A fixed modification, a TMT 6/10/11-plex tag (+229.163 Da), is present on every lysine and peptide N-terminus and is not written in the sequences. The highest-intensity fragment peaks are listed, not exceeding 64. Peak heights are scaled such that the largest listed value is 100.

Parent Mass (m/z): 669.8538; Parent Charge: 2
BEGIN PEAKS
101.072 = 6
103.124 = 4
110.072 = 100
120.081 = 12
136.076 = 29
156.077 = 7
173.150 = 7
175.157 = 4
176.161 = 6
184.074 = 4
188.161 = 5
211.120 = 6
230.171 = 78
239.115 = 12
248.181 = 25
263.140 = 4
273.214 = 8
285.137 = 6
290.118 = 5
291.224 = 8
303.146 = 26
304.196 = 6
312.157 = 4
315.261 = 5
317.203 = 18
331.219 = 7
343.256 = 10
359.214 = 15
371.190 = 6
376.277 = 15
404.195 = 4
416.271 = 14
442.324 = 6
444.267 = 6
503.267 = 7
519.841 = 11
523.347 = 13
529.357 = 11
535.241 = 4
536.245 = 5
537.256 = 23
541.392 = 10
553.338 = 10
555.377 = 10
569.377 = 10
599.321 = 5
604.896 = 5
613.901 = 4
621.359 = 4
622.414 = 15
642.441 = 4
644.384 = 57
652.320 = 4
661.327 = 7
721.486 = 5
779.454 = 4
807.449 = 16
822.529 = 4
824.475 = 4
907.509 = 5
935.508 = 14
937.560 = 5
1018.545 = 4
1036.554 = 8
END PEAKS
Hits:
#1 SVIDYQTHF	very strong, 99%
Molecular formula: C59[13C]4H92N13[15N]O18
Theoretical neutral mass: 1337.6819 Da
Precursor mass error: +8.4 ppm
Matched intensity: 56%
Backbone bonds with an ion: 7 of 8
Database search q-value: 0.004
Protein match: Transmembrane emp24 domain-containing protein 7 (TMED7, Q9Y3B3)
Location: 160-168
Neutral mass: 1337.693 Da
Stretches of unproven order: H8-F9
What each peak is:
m/z 303.146: y2
m/z 404.195: y3
m/z 317.203: b1
m/z 416.271: b2
m/z 529.357: b3
m/z 644.384: b4
m/z 807.449: b5
m/z 935.508: b6
m/z 1036.554: b7
m/z 285.137: y2-H2O
m/z 1018.545: b7-H2O
m/z 779.454: a5
m/z 907.509: a6
m/z 211.120: internal TH-CO
m/z 239.115: internal TH
m/z 101.072: imm. Q
m/z 110.072: imm. H
m/z 120.081: imm. F
m/z 136.076: imm. Y
m/z 230.171: intact tag

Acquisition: This sample is of Homo sapiens origin. MHC class I peptides immunoprecipitated with heavy-labelled hipMHC standards added, size-exclusion filtered, TMT 6-plex labelled, SP3 cleanup; C18 trap and analytical capillary column, Q Exactive HF-X. The proteins had been digested by trypsin. Precursors were fragmented using HCD.